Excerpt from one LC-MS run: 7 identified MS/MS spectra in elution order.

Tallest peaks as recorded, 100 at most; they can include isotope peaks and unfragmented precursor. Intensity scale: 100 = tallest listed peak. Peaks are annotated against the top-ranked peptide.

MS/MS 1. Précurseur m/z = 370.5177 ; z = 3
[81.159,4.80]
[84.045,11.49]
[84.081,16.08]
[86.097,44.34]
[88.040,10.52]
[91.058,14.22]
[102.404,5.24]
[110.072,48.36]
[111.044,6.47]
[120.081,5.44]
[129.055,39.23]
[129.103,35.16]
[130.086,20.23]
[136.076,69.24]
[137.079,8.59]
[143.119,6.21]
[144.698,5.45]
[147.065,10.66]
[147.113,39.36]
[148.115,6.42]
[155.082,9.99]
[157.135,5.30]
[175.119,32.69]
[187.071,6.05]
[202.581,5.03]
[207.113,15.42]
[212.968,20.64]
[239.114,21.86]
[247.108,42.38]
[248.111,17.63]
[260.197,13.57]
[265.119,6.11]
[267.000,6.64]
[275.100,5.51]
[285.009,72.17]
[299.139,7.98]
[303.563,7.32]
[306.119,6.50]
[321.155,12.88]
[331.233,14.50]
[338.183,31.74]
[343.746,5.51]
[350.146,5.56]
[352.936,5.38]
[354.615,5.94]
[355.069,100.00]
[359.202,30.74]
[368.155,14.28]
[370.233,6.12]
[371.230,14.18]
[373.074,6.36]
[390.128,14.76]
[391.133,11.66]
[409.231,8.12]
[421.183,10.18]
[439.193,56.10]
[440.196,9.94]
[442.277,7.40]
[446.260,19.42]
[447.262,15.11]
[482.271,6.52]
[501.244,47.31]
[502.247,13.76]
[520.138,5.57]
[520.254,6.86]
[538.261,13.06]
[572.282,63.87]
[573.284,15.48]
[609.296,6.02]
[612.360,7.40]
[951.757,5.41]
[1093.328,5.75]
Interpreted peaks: y1 = 175.119, y2 = 338.183, y3 = 501.244, y4 = 572.282, b2 = 239.114, b3 = 368.155, b4 = 439.193, b5 = 538.261, b6 = 609.296, y2-NH3 = 321.155, b3-H2O = 350.146, b4-H2O = 421.183, b5-H2O = 520.254, Imm-E-H2O = 84.045, Imm-H = 110.072, Imm-Y = 136.076, Imm-Y isotope = 137.079, b4 isotope = 440.196, y3 isotope = 502.247, y4 isotope = 573.284
Possible identities:
#1 HTEAVAYYR (near certain, 99%)
Calculated mass: 1108.5302 Da | Measured neutral mass: 1108.531 Da | Order not fixed by the main ion series: H1-T2

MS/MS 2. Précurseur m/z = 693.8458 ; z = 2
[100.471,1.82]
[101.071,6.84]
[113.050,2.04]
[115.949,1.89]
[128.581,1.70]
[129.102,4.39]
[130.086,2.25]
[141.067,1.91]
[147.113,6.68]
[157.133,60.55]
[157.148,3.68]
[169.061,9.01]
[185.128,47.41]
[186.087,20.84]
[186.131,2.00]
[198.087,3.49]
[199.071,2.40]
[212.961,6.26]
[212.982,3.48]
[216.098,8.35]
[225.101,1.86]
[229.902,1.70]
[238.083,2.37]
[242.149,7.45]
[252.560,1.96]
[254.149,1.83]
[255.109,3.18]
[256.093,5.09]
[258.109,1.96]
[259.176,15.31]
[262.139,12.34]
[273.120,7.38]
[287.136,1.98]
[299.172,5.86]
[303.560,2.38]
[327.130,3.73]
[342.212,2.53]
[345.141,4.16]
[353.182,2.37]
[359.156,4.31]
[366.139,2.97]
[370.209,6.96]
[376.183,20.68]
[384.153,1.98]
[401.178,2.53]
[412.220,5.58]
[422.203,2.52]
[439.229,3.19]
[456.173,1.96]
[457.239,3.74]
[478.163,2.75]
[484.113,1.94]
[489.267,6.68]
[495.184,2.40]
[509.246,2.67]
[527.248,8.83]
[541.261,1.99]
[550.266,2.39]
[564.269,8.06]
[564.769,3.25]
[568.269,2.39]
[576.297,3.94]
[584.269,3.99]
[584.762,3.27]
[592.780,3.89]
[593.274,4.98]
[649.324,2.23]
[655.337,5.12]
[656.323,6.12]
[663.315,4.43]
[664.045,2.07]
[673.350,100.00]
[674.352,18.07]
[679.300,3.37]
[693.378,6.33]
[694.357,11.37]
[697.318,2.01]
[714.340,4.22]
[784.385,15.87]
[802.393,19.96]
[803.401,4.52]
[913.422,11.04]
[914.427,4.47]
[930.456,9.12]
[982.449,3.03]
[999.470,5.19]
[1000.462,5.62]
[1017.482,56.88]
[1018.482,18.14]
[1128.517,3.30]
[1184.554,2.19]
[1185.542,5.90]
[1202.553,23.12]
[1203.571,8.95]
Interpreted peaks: y1 = 147.113, y2 = 262.139, y3 = 376.183, y4 = 489.267, y5 = 576.297, y6 = 673.350, y7 = 802.393, y8 = 930.456, y9 = 1017.482, y9^2+ = 509.246, y11 = 1202.553, b2 = 185.128, b3 = 242.149, b4 = 370.209, b5 = 457.239, b7 = 714.340, y1-H2O = 129.102, y1-NH3 = 130.086, y3-NH3 = 359.156, y6-H2O = 655.337, y6-NH3 = 656.323, y7-H2O = 784.385, y8-NH3 = 913.422, y9-H2O = 999.470, y9-NH3 = 1000.462, y10-NH3 = 1128.517, y10-H2O^2+ = 564.269, y11-H2O = 1184.554, y11-NH3 = 1185.542, y11-H2O^2+ = 592.780, y11-NH3^2+ = 593.274, y12-H2O^2+ = 649.324, b4-NH3 = 353.182, b5-H2O = 439.229, b6-NH3 = 568.269, b7-NH3 = 697.318, a2 = 157.133, a4 = 342.212, internal-GQ = 186.087, internal-QS-H2O = 198.087, internal-QS = 216.098, internal-GQS-H2O = 255.109, internal-QE = 258.109, internal-GQS = 273.120, internal-LGQ = 299.172, internal-SQE-H2O = 327.130, internal-SQE = 345.141, internal-GQSQ = 401.178, internal-PSLN = 412.220, internal-PSLND = 527.248, Imm-Q = 101.071, b2 isotope = 186.131, y10-H2O^2+ isotope = 564.769, y6 isotope = 674.352, y7 isotope = 803.401, y8-NH3 isotope = 914.427, y9 isotope = 1018.482
Possible identities:
#1 ALGQSQEPSLNDK (near certain, 99%)
Calculated mass: 1385.6787 Da | Measured neutral mass: 1385.677 Da | Order not fixed by the main ion series: A1-L2

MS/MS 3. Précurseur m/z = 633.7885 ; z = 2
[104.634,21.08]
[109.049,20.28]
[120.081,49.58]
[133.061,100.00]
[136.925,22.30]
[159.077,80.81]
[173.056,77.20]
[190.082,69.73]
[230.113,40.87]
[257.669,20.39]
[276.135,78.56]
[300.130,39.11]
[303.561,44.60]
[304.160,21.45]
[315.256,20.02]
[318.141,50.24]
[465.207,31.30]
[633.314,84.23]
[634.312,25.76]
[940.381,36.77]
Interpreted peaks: y1 = 133.061, y2 = 190.082, y3 = 318.141, y4 = 465.207, b2 = 159.077, b3 = 230.113, y2-NH3 = 173.056, y3-H2O = 300.130, internal-FQ = 276.135, Imm-F = 120.081
Possible identities:
#1 SAASSAAQGAFQGN (very likely, 90%)
Calculated mass: 1265.5636 Da | Measured neutral mass: 1265.562 Da | Order not fixed by the main ion series: S1-A2, S4-A10

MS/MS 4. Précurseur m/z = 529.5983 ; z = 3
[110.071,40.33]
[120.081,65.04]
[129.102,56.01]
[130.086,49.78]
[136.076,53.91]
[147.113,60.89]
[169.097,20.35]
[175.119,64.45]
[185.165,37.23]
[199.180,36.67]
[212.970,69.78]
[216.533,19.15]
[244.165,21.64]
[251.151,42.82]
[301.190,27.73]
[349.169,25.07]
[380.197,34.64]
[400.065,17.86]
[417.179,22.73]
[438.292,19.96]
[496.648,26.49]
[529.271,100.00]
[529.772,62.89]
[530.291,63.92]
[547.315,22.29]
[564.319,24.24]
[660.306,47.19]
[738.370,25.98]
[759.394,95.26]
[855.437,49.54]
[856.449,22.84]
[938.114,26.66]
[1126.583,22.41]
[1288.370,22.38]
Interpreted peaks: y1 = 147.113, y3 = 349.169, y5 = 547.315, y7 = 759.394, y7^2+ = 380.197, b7 = 660.306, y1-H2O = 129.102, y1-NH3 = 130.086, Imm-F = 120.081
Possible identities:
#1 FNVANGGPAPDVVSDK (very likely, 90%)
Calculated mass: 1585.7736 Da | Measured neutral mass: 1585.773 Da | Order not fixed by the main ion series: F1-G7, P8-A9, P10-D11, S14-D15

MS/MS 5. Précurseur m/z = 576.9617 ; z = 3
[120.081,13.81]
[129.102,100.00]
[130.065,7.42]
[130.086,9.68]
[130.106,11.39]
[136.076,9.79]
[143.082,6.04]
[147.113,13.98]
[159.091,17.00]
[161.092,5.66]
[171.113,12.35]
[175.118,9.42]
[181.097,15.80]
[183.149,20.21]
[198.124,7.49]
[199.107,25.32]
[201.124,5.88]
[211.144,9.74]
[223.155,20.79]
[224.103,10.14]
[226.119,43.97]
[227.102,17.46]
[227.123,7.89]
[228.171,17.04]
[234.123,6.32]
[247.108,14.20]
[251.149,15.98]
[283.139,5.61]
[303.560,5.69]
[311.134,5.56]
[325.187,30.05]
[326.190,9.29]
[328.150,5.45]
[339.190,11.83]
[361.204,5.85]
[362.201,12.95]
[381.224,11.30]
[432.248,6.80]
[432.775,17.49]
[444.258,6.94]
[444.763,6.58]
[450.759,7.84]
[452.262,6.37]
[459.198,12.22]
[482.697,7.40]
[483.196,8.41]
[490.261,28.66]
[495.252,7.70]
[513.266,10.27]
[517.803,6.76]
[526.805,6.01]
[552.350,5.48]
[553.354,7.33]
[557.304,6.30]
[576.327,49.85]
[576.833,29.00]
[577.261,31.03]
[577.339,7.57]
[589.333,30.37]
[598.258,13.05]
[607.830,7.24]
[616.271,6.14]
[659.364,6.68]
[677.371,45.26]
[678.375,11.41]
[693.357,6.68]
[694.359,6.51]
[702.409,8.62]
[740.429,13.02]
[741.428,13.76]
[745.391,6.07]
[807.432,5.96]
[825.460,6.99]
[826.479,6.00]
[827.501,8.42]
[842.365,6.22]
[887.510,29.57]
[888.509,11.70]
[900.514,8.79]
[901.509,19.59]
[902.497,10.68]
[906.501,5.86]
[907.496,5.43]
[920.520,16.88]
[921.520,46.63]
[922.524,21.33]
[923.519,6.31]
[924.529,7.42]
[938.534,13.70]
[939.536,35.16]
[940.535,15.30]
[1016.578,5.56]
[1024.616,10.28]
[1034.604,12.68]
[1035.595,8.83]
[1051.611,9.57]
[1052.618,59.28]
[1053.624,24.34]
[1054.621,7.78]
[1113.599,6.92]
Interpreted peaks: y1 = 147.113, y3 = 381.224, y4 = 452.262, y6 = 677.371, y6^2+ = 339.190, y8 = 887.510, y8^2+ = 444.258, y10 = 1113.599, y10^2+ = 557.304, y11^2+ = 607.830, b6 = 616.271, b8 = 842.365, y1-H2O = 129.102, y1-NH3 = 130.086, b4-H2O = 311.134, b6-H2O = 598.258, Imm-W = 159.091, y1-H2O isotope = 130.106, y8^2+ isotope = 444.763, y6 isotope = 678.375, y8 isotope = 888.509
Possible identities:
#1 EGAAWTPEPLPQAPHK (near certain, 99%)
Calculated mass: 1727.8631 Da | Measured neutral mass: 1727.863 Da | Order not fixed by the main ion series: E1-W5, P7-E8, P9-L10, P11-Q12, P14-H15

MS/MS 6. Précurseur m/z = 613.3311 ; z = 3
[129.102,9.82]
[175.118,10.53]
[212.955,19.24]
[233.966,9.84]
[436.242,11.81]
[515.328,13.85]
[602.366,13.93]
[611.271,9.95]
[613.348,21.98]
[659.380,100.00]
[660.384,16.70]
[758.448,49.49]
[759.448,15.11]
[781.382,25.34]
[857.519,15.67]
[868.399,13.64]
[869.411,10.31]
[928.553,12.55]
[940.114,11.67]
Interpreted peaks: y1 = 175.118, y5 = 515.328, y7 = 659.380, y8 = 758.448, y9 = 857.519, y10 = 928.553, y7 isotope = 660.384, y8 isotope = 759.448
Possible identities:
#1 (ac)-ASPGSSAPGGVAVVGSGLIGR (very likely, 90%)
Calculated mass: 1836.9694 Da | Measured neutral mass: 1836.971 Da | Order not fixed by the main ion series: A1-V11, G15-S16, G17-G20

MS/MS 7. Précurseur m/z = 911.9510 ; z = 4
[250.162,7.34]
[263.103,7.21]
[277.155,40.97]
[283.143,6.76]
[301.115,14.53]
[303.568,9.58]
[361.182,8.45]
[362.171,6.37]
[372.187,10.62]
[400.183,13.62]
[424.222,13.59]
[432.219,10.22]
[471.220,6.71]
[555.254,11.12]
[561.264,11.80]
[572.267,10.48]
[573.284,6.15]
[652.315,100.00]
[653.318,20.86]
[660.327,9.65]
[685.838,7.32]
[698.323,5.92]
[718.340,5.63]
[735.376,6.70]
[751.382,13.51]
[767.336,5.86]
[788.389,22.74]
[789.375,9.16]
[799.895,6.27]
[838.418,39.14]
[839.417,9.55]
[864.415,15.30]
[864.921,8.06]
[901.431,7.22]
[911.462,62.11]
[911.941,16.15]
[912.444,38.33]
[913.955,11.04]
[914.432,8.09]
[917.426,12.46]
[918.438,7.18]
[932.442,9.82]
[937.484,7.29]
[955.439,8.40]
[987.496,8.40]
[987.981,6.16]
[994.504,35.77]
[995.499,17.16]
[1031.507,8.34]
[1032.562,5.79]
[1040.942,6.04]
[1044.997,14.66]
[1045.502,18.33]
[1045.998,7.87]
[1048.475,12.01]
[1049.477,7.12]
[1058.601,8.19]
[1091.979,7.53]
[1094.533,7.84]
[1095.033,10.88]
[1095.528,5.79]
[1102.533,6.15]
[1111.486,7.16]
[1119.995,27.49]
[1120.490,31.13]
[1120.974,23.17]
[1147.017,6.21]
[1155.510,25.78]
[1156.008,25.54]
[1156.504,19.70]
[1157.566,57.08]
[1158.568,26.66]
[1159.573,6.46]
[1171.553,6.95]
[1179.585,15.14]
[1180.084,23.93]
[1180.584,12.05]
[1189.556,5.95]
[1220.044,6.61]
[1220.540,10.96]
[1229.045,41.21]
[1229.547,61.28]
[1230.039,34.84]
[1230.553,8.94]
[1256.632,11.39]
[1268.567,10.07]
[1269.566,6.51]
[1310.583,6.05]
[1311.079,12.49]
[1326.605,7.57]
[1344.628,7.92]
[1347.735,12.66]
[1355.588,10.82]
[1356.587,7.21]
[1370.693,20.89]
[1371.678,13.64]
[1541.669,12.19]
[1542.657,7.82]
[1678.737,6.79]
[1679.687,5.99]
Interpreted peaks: y3 = 361.182, y5 = 555.254, y6 = 652.315, y7 = 751.382, y8 = 838.418, y9 = 937.484, y10 = 994.504, y11 = 1157.566, y12 = 1256.632, y13 = 1370.693, y13^2+ = 685.838, y14^2+ = 735.376, y15^2+ = 799.895, y16^2+ = 864.415, y17^2+ = 913.955, y18^2+ = 987.496, y19^2+ = 1044.997, y20^2+ = 1094.533, y22^2+ = 1179.585, b3 = 301.115, b4 = 400.183, b5 = 471.220, b6 = 572.267, b9 = 901.431, b14 = 1344.628, b10-NH3 = 955.439, b14-H2O = 1326.605, a4 = 372.187, parent^4+ = 911.941, internal-DF = 263.103, internal-VDF = 362.171, y6 isotope = 653.318, y8 isotope = 839.417, y16^2+ isotope = 864.921, y10 isotope = 995.499, y19^2+ isotope = 1045.502, y19^2+ 2nd isotope = 1045.998, y20^2+ isotope = 1095.033, y20^2+ 2nd isotope = 1095.528, y11 isotope = 1158.568, y11 2nd isotope = 1159.573, y22^2+ isotope = 1180.084, y22^2+ 2nd isotope = 1180.584
Possible identities:
#1 GENVATTEVADTVGLVDFVEEVNVYGVSVPGHEGR (near certain, 99%)
Calculated mass: 3643.7642 Da | Measured neutral mass: 3643.775 Da | Order not fixed by the main ion series: G1-N3, T7-V9, A10-V13, G31-H32, E33-R35
Another precursor seems to contribute: IYFAGTETATHWSGYMEGAVEAGER, 3+, precursor 911.74. Ions: b2 = 277.155, b3 = 424.222, y4 = 432.219, y5 = 561.264, y6 = 660.327, y8 = 788.389, y9 = 917.426, y10 = 1048.475, y13 = 1355.588, y14 = 1541.669

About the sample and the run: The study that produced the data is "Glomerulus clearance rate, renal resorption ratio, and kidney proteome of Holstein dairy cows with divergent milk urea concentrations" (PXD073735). Sample from Bos taurus. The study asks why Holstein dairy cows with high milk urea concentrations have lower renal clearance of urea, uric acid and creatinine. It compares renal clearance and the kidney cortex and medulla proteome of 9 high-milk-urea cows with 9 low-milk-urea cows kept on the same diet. Kidney cortex and medulla powder was lysed, separated by SDS-PAGE, and each lane cut into 10 slices for in-gel trypsin digestion. Peptides were run on EASY-nLC 1200 C18 nanoLC with a Q Exactive HF Orbitrap; slice data merged per animal. The sample: strain: German Holstein; material: kidney cortex and medulla; medium: total mixed ration, 15% crude protein. Protein cleavage by trypsin. MS/MS acquired on Q Exactive HF.